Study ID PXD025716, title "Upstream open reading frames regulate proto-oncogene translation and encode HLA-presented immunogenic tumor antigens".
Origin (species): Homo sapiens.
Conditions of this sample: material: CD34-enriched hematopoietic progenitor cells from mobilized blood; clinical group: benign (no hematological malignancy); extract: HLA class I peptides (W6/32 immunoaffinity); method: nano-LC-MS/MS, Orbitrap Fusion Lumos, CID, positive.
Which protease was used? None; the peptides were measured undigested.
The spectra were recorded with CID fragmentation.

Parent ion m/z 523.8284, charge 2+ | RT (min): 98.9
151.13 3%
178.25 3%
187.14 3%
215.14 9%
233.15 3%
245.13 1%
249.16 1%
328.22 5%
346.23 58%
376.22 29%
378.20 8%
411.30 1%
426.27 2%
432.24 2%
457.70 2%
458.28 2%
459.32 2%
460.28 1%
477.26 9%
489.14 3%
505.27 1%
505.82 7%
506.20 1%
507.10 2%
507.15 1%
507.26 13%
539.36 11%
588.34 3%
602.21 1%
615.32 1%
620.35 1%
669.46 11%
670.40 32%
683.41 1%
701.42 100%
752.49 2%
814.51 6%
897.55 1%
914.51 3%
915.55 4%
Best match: YLTPLILTL
Posterior probability: 99%
Modified residues: none
Chemical formula: C52H87N9O13
Explained intensity: 61%
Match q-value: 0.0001
Protein's organism: Homo sapiens
Measured neutral mass: 1045.642 Da
Stretches of unproven order: Y1-T3, P4-L5
Assignments: 215.14 y2-H2O | 233.15 y2 | 249.16 a2 | 328.22 y3-H2O | 346.23 y3 | 378.20 b3 | 459.32 y4 | 588.34 b5 | 669.46 y6 | 683.41 b6-H2O | 701.42 b6 | 752.49 y7-H2O | 814.51 b7 | 897.55 b8-H2O | 915.55 b8
Likely also present: ILAQIMPFL [z=2] - 376.22 y3 | 426.27 b4 | 507.26 y4 | 539.36 b5 | 620.35 y5 | 670.40 b6 | 914.51 b8